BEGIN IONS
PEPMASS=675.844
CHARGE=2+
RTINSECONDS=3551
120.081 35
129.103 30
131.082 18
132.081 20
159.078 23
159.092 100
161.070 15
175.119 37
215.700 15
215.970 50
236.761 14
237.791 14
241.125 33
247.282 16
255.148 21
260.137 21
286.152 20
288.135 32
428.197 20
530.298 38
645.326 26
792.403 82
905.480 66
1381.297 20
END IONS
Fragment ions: y1+ (175.12), y4+ (530.30), y5+ (645.33), y6+ (792.40), y7+ (905.48), b2+ (159.08), y2-NH3+ (286.15), b4-H2O+ (428.20), a2+ (131.08), internal TW-CO (260.14), internal TW (288.14), F immonium (120.08), W immonium (159.09)
Candidates, best first:
1) SATWLFDQVQR	confident, 99%
Modifications: none
Intensity explained: 68%
Backbone bonds with an ion: 6 of 10
Neutral mass: 1349.673 Da

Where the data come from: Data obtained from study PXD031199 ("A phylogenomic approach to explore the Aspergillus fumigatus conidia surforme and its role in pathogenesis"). Conditions of this sample: material: conidial surface peptides (trypsin shaving); medium: potato dextrose agar. The digesting enzyme was trypsin. The peptides were measured on Q Exactive HF.